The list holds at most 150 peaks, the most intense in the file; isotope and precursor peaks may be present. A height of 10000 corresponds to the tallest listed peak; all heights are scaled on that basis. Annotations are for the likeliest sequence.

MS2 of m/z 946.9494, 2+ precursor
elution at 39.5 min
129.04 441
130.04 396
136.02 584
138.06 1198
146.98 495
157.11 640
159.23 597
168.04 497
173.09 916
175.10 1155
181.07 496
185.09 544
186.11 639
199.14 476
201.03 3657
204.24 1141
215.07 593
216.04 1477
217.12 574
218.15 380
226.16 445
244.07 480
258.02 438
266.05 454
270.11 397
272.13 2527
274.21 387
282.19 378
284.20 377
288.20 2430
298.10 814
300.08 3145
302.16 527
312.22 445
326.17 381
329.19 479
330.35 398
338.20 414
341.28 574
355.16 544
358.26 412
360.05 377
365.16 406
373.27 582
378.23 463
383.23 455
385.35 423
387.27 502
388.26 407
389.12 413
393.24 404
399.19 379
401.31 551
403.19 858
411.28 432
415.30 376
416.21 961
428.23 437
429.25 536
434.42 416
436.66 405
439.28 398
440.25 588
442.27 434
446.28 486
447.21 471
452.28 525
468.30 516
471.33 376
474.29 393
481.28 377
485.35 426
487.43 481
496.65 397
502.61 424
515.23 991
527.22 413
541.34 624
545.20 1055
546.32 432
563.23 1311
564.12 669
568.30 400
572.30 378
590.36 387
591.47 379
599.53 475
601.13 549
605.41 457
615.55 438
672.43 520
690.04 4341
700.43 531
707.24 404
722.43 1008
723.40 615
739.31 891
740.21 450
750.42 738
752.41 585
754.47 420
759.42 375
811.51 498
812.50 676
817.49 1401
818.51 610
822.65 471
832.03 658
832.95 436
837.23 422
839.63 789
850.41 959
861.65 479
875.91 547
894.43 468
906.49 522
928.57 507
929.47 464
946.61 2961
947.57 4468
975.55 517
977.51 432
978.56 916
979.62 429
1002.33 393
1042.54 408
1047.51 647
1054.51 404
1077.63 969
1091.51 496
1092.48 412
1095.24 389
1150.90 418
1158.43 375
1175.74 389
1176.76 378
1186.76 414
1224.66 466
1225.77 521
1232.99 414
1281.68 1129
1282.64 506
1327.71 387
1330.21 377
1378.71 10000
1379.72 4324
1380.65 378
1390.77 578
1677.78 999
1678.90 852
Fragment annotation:
m/z 175.10: y1 +R
m/z 288.20: y2 +L
m/z 403.19: y3 +D
m/z 722.43: y6 +GFD
m/z 850.41: y7 +Q
m/z 978.56: y8 +Q
m/z 1077.63: y9 +V
m/z 1224.66: y10 +F
m/z 1281.68: y11 +G
m/z 1378.71: y12 +P
m/z 690.04: y12^2+
m/z 739.31: y13^2+ +V
m/z 1677.78: y15 +PC
m/z 216.04: b2 +SQ
m/z 416.21: b4 +PC
m/z 515.23: b5 +V
m/z 157.11: y1-H2O
m/z 199.14: b2-NH3
m/z 399.19: b4-NH3
m/z 723.40: y6 M+1
m/z 979.62: y8 M+1
m/z 1282.64: y11 M+1
m/z 1379.72: y12 M+1
m/z 1678.90: y15 M+1
Candidate sequences:
1. SQPCVPGFVQQGFDDLR (prob. 99%)
Chemical formula: C83H125N23O26S
Calculated monoisotopic mass: 1891.8887 Da
Mass error: -2.3 ppm
Intensity explained: 33%
Cleavages seen: 12 of 16
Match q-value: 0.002
Source protein: Utrophin (Utrn, E9Q6R7)
Location: 867-883
Taxon: Mus musculus
Precursor neutral mass: 1891.884 Da
Stretches of unproven order: S1-Q2, P3-C4, G12-D14

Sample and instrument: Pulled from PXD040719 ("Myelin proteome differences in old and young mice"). The sample was taken from Mus musculus. The sample: strain: C57BL/6J; material: sciatic nerve myelin fraction (pooled nerves); extract: myelin isolated by sucrose gradient ultracentrifugation. Protein cleavage by trypsin. Fragmentation: HCD; instrument: Orbitrap Fusion Lumos. Fragment m/z values are accurate only to about 0.5.